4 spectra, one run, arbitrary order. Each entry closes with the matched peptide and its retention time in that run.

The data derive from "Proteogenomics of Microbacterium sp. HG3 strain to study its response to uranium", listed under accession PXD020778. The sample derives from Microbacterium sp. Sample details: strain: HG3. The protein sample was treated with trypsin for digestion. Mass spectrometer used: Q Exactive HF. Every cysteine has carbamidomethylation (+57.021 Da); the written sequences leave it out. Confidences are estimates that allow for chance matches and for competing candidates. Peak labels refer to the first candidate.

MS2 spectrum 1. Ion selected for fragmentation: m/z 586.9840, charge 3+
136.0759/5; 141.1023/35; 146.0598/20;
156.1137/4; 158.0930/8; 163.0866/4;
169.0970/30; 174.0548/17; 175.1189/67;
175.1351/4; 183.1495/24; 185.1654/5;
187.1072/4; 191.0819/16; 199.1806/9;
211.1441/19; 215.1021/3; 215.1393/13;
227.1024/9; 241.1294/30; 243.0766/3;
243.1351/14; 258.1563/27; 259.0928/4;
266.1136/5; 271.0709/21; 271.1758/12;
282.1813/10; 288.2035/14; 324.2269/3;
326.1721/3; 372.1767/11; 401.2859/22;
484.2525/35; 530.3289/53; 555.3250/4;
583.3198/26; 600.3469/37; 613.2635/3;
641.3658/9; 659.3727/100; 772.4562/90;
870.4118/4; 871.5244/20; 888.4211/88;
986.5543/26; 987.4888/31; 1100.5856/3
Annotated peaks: y1+ at 175.1189, y2+ at 288.2035, y3+ at 401.2859, y4+ at 530.3289, y5+ at 659.3727, y6+ at 772.4562, y7+ at 871.5244, y8+ at 986.5543, b2+ at 258.1563, b4+ at 484.2525, b5+ at 583.3198, b7+ at 888.4211, b8+ at 987.4888, y1-NH3+ at 158.0930, y2-NH3+ at 271.1758, y5-H2O+ at 641.3658, b2-NH3+ at 241.1294, b7-H2O+ at 870.4118, a5+ at 555.3250, internal DV-CO at 187.1072, internal DV at 215.1021, internal LE-CO at 215.1393, internal PE at 227.1024, internal LE at 243.1351, internal EE at 259.0928, internal PEV at 326.1721, internal LEE at 372.1767
Possible sequences:
  TRPEVW[Trp->Kynurenin]DVLEEIIR 90%
Recorded at 104.4 min

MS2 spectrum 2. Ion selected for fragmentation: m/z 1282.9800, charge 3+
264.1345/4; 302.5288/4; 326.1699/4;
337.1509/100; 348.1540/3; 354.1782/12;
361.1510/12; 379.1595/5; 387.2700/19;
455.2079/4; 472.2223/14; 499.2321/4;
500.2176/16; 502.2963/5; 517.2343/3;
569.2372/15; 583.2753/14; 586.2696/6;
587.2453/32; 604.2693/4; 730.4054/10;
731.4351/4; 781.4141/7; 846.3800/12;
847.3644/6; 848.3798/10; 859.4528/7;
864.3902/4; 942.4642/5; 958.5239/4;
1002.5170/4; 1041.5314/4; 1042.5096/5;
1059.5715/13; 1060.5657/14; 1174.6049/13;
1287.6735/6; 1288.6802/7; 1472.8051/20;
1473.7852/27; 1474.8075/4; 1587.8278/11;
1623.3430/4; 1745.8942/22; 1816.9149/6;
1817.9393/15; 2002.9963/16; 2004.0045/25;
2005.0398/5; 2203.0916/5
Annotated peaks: y3+ at 387.2700, y4+ at 502.2963, y6+ at 730.4054, y7+ at 859.4528, y8+ at 958.5239, y9+ at 1059.5715, y10+ at 1174.6049, y11+ at 1287.6735, y13+ at 1472.8051, y14+ at 1587.8278, y16+ at 1745.8942, y17+ at 1816.9149, y18+ at 2002.9963, y20+ at 2203.0916, b3+ at 354.1782, b4+ at 517.2343, b5+ at 604.2693, b7+ at 864.3902, b3-NH3+ at 337.1509, b4-H2O+ at 499.2321, b4-NH3+ at 500.2176, b5-H2O+ at 586.2696, b5-NH3+ at 587.2453, b7-H2O+ at 846.3800, b7-NH3+ at 847.3644, b9-H2O+ at 1042.5096, internal PVE at 326.1699, internal YSP at 348.1540, internal QYS-H2O at 361.1510, internal QYS at 379.1595, internal PVEEQ at 583.2753, y9+ M+1 at 1060.5657, y11+ M+1 at 1288.6802, y18+ M+1 at 2004.0045
Possible sequences:
  QPQYSPYPVEEQVVSIWAGTN[Deamidated]GKLDTVEVEDVLR 85%
  something else 15%
Recorded at 116.6 min

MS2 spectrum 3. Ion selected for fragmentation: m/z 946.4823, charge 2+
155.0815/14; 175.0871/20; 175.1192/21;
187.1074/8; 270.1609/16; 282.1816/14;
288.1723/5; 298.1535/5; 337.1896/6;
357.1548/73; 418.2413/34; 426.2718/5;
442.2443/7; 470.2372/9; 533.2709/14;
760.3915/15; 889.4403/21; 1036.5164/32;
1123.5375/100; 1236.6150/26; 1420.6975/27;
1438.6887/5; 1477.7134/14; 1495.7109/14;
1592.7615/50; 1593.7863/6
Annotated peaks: y1+ at 175.1192, y4+ at 418.2413, y5+ at 533.2709, y7+ at 760.3915, y8+ at 889.4403, y9+ at 1036.5164, y10+ at 1123.5375, y11+ at 1236.6150, y12+ at 1438.6887, y13+ at 1495.7109, y14+ at 1592.7615, b2+ at 187.1074, y12-H2O+ at 1420.6975, y13-H2O+ at 1477.7134, b3-H2O+ at 282.1816, internal PG at 155.0815, internal PGW[Oxidation] at 357.1548, internal IPGW[Oxidation] at 470.2372
Possible sequences:
  VSIPGW[Oxidation]ISFEQVDTAAR 90%
Recorded at 94.8 min

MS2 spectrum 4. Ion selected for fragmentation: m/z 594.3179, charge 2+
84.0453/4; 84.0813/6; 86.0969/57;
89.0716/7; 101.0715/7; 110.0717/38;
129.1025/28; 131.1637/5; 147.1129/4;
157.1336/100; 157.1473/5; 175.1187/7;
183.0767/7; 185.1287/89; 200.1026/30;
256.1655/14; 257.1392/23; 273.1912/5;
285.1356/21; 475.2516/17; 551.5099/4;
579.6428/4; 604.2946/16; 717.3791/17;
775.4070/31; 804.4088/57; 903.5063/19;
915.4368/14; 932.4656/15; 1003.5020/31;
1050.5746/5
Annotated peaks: y1+ at 147.1129, y4+ at 475.2516, y5+ at 604.2946, y6+ at 717.3791, y7+ at 804.4088, y8+ at 932.4656, y9+ at 1003.5020, b2+ at 185.1287, b3+ at 256.1655, y1-H2O+ at 129.1025, y8-NH3+ at 915.4368, a2+ at 157.1336, internal AQ at 200.1026, Imm-E-H2O at 84.0453, Imm-K-NH3 at 84.0813, Imm-L/I at 86.0969, Imm-Q at 101.0715
Possible sequences:
  ALAQSLQ[Deamidated]AQEK 98%
Recorded at 26.3 min